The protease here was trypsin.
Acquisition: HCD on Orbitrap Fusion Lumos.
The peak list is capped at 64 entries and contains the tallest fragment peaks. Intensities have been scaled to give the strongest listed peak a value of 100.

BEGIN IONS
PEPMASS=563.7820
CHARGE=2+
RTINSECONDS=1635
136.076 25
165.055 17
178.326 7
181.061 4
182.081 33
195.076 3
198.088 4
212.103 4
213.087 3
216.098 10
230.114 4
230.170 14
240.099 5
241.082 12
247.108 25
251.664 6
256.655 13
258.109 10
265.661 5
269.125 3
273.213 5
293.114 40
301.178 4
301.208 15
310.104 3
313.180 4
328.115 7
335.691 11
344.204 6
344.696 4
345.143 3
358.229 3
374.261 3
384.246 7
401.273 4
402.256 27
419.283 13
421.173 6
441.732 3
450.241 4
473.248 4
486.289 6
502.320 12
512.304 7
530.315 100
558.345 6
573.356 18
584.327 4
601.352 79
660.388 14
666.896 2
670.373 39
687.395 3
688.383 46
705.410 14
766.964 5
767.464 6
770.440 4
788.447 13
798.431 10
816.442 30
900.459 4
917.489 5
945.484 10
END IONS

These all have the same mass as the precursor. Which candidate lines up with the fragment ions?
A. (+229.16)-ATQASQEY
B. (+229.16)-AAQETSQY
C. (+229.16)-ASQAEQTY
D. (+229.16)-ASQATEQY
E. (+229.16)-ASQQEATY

Best fit: A
Matched b and y ions: 8 for A, 3 for B, 3 for C, 4 for D and 3 for E.

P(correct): 99%
Assigned peaks: {"182.081": "y1+", "301.208": "b1+", "402.256": "b2+", "530.315": "b3+", "601.352": "b4+", "688.383": "b5+", "816.442": "b6+", "945.484": "b7+", "293.114": "y2-H2O+", "421.173": "y3-H2O+", "384.246": "b2-H2O+", "512.304": "b3-H2O+", "584.327": "b4-NH3+", "670.373": "b5-H2O+", "798.431": "b6-H2O+", "273.213": "a1+", "374.261": "a2+", "502.320": "a3+", "573.356": "a4+", "660.388": "a5+", "788.447": "a6+", "917.489": "a7+", "198.088": "SQ-H2O internal", "212.103": "TQ-H2O internal", "216.098": "SQ internal", "230.114": "TQ internal", "240.099": "QE-H2O internal", "258.109": "QE internal", "345.143": "SQE internal", "136.076": "Y immonium", "230.170": "intact tag"}